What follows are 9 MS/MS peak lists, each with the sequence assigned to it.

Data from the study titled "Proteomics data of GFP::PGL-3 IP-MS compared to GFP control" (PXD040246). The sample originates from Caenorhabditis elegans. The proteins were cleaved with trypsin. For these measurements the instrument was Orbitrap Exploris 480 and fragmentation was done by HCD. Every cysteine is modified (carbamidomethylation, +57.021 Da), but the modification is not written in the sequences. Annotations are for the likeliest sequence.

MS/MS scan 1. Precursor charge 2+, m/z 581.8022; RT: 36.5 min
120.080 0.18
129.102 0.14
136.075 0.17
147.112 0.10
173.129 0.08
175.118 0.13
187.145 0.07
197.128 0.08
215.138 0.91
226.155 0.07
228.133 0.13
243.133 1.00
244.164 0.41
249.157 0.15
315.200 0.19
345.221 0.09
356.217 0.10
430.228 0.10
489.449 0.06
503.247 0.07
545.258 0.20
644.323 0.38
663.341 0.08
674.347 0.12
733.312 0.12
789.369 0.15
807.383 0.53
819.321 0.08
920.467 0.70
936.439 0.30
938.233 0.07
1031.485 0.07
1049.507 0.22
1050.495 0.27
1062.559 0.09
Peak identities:
129.102: y1-H2O
136.075: Imm-Y
147.112: y1
215.138: a2
226.155: y2-H2O
243.133: b2
244.164: y2
315.200: y3
356.217: b3
430.228: y4
545.258: y5
644.323: y6
789.369: y7-H2O
807.383: y7
920.467: y8
1049.507: y9
Putative peptide: IELYVDDAPK
Certainty: 99%
Not ruled out: -
Explained intensity: 71%
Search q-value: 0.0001
Species: Caenorhabditis elegans

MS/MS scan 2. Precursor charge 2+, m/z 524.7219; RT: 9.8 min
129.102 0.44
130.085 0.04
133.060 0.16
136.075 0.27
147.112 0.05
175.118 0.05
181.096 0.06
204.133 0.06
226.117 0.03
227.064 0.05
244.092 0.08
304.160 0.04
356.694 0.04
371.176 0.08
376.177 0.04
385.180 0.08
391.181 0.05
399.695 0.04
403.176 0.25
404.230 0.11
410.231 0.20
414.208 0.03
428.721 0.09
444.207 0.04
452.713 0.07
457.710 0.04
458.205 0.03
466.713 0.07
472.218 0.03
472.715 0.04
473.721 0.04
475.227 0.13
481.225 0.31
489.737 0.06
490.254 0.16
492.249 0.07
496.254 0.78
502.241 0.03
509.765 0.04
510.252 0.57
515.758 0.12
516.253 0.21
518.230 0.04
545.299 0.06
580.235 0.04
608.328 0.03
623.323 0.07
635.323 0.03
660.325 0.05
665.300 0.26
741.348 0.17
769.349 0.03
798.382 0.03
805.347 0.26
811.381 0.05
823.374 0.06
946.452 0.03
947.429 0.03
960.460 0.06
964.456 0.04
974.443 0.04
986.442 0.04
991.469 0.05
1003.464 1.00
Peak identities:
175.118: y1
227.064: b2-NH3
244.092: b2
304.160: y2
371.176: y6-CH4SO²⁺
403.176: y6²⁺
580.235: y4
741.348: y6-CH4SO
805.347: y6
Putative peptide: DQPQM[+15.9949]EER
Certainty: 90%
Not ruled out: -
Explained intensity: 13%
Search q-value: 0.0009
Species: Caenorhabditis elegans

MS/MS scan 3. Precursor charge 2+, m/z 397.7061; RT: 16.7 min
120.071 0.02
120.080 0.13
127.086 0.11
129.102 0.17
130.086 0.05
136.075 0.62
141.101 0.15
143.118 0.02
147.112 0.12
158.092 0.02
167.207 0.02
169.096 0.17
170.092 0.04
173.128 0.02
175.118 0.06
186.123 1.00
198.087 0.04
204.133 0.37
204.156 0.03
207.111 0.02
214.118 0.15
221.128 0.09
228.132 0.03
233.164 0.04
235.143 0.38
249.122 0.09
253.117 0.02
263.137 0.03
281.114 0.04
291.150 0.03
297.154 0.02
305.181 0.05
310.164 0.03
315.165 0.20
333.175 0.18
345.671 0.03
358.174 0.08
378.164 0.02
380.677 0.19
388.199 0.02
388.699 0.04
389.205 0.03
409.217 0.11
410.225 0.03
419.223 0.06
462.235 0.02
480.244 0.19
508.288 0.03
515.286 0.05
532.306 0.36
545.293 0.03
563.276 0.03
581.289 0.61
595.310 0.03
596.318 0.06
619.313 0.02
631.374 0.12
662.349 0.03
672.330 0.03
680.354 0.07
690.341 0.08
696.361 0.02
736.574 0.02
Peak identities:
120.080: Imm-F
129.102: y1-H2O
130.086: y1-NH3
147.112: y1
186.123: a2
204.133: y2
214.118: b2
221.128: int(TF-CO)
249.122: int(TF)
291.150: y5²⁺
297.154: b3-H2O
315.165: b3
333.175: y3
378.164: int(TFE)
388.699: p-H2O²⁺
462.235: b4
480.244: y4
563.276: y5-H2O
581.289: y5
662.349: y6-H2O
680.354: y6
Putative peptide: NVTFEGK
Certainty: 99%
Not ruled out: -
Explained intensity: 51%
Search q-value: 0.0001
Species: Caenorhabditis elegans

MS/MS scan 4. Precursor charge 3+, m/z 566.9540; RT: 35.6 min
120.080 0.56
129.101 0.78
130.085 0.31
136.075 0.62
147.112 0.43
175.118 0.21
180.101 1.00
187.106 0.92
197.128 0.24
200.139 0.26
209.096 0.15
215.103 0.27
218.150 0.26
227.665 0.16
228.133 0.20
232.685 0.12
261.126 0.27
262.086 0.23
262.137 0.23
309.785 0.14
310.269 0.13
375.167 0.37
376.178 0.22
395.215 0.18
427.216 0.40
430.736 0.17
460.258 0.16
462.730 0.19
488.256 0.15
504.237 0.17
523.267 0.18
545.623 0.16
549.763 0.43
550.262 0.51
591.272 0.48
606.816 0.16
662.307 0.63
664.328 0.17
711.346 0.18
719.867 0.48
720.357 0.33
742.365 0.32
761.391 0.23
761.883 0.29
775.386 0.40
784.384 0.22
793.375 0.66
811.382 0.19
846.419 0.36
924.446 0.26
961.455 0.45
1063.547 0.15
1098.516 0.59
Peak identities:
129.101: y1-H2O
130.085: y1-NH3
147.112: y1
197.128: b2-CH4SO
200.139: int(NL-CO)
228.133: int(NL)
261.126: b2
262.086: int(M[+15.9949]N)
262.137: y2
375.167: b3
376.178: y3
427.216: b7²⁺
460.258: a4
462.730: b8²⁺
488.256: b4
504.237: y4
549.763: y10²⁺
550.262: y10²⁺ iso1
591.272: y5
662.307: y6
711.346: y13-NH3²⁺
719.867: y13²⁺
775.386: y7
784.384: y14-H2O²⁺
793.375: y14²⁺
846.419: y8
924.446: b8
961.455: y9
1098.516: y10
Putative peptide: IM[+15.9949]NLIHDALASQNDK
Certainty: 99%
Not ruled out: -
Explained intensity: 59%
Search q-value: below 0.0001
Species: Caenorhabditis elegans

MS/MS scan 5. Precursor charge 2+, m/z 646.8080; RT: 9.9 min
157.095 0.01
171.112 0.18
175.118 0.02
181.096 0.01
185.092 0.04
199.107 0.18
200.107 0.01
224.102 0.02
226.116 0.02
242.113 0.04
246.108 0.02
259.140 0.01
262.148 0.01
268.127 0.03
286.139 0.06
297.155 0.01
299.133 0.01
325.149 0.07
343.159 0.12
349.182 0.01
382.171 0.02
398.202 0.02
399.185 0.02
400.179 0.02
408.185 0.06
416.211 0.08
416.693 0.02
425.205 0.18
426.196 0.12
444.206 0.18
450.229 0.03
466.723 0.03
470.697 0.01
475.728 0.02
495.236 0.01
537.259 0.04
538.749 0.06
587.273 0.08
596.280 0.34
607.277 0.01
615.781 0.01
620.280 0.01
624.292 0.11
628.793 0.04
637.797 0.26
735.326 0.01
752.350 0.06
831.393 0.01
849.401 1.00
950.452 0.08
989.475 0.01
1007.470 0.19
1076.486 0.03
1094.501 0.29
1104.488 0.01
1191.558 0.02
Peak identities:
157.095: int(PS-CO)
171.112: a2
175.118: y1
181.096: b2-H2O
185.092: int(PS)
199.107: b2
224.102: int(PSG-H2O)
226.116: int(PQ)
242.113: int(PSG)
246.108: int(SGT)
262.148: y2
268.127: b3-H2O
286.139: b3
325.149: b4-H2O
343.159: b4
349.182: y3
400.179: int(PQSS)
416.211: a5
416.693: y8-NH3²⁺
425.205: y8²⁺
426.196: b5-H2O
444.206: b5
450.229: y4
466.723: y9-H2O²⁺
475.728: y9²⁺
495.236: y10-H2O²⁺
537.259: y5
538.749: y11-H2O²⁺
587.273: y12-H2O²⁺
596.280: y12²⁺
624.292: y6
637.797: p-H2O²⁺
735.326: y7-NH3
752.350: y7
831.393: y8-H2O
849.401: y8
950.452: y9
1007.470: y10
1076.486: y11-H2O
1094.501: y11
1191.558: y12
Putative peptide: TPSGTPQSSTSSR
Certainty: 99%
Not ruled out: -
Explained intensity: 94%
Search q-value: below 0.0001
Species: Caenorhabditis elegans

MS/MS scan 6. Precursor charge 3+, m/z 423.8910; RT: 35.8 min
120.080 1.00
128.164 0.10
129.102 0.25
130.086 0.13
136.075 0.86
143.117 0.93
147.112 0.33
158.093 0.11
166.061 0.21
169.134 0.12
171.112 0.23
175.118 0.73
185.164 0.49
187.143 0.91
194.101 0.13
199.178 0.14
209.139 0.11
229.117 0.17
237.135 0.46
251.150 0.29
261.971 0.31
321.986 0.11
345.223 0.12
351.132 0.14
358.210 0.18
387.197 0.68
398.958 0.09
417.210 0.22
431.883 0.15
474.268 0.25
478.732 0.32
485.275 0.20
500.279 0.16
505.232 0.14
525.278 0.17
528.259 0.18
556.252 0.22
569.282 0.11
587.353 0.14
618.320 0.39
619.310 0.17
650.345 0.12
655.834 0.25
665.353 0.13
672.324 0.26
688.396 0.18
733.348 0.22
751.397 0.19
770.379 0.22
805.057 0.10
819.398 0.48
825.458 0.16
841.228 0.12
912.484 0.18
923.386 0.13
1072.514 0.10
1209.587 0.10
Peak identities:
120.080: Imm-F
158.093: y1-NH3
175.118: y1
187.143: a2
194.101: y3²⁺
387.197: y3
478.732: y8²⁺
500.279: y4
528.259: y9²⁺
672.324: y6
770.379: b7
819.398: y7
Putative peptide: TIVHFGDIPDR
Certainty: 99%
Not ruled out: -
Explained intensity: 34%
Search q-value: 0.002
Species: Caenorhabditis elegans

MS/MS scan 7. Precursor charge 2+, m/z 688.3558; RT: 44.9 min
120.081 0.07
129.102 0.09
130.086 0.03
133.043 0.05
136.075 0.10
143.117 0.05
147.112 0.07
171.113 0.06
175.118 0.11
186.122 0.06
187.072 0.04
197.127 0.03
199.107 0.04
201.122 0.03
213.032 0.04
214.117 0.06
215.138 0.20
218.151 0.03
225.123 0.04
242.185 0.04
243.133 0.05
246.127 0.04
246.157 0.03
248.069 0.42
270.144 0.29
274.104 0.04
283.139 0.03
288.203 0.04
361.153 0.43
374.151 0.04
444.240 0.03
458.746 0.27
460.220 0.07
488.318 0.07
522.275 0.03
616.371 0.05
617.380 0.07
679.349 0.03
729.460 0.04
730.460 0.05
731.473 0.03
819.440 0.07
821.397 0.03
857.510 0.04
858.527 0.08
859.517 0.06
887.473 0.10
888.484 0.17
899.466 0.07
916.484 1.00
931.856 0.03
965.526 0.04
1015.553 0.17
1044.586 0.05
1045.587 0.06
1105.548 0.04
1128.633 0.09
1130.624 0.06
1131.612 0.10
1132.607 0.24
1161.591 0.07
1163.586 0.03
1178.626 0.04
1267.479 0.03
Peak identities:
120.081: Imm-F
133.043: Imm-C(cam)
171.113: int(PT-CO)
175.118: y1
197.127: int(VP)
199.107: int(PT)
201.122: int(TV)
246.157: y2
248.069: b2
361.153: b3
458.746: y8²⁺
460.220: b4
679.349: p-H2O²⁺
819.440: y7
899.466: y8-NH3
916.484: y8
1015.553: y9
1128.633: y10
Putative peptide: SCIVPPTVFEAR
Certainty: 99%
Not ruled out: -
Explained intensity: 50%
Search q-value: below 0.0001
Species: Caenorhabditis elegans

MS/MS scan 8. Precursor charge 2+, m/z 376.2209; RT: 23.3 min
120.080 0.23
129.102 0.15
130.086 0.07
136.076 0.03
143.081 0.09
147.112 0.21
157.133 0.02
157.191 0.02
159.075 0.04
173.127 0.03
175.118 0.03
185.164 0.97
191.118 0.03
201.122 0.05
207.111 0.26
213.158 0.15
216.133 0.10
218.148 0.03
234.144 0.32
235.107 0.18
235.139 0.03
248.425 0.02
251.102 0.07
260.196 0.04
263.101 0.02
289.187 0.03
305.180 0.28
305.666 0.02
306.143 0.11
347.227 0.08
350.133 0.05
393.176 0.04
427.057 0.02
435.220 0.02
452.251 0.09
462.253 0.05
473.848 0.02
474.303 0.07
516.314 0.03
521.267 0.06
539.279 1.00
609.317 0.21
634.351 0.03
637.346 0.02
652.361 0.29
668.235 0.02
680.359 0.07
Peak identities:
120.080: Imm-F
129.102: y1-H2O
130.086: y1-NH3
147.112: y1
159.075: int(AS)
173.127: int(IS-CO)
185.164: a2
201.122: int(IS)
207.111: int(SF-CO)
213.158: b2
216.133: y2-H2O
234.144: y2
235.107: int(SF)
305.180: y3
306.143: int(SFA)
393.176: int(SFAS)
435.220: y4-NH3
452.251: y4
521.267: y5-H2O
539.279: y5
634.351: y6-H2O
652.361: y6
Putative peptide: VISFASK
Certainty: 99%
Not ruled out: -
Explained intensity: 81%
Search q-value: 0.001
Species: Caenorhabditis elegans

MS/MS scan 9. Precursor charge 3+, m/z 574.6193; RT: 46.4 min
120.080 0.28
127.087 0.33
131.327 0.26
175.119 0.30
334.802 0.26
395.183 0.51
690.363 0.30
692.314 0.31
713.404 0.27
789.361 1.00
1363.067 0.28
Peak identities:
175.119: y1
395.183: y7²⁺
690.363: b6
692.314: y6
789.361: y7
Putative peptide: VWALYGVGSPGSQMNR
Certainty: 90%
Not ruled out: -
Explained intensity: 59%
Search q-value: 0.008
Species: Caenorhabditis elegans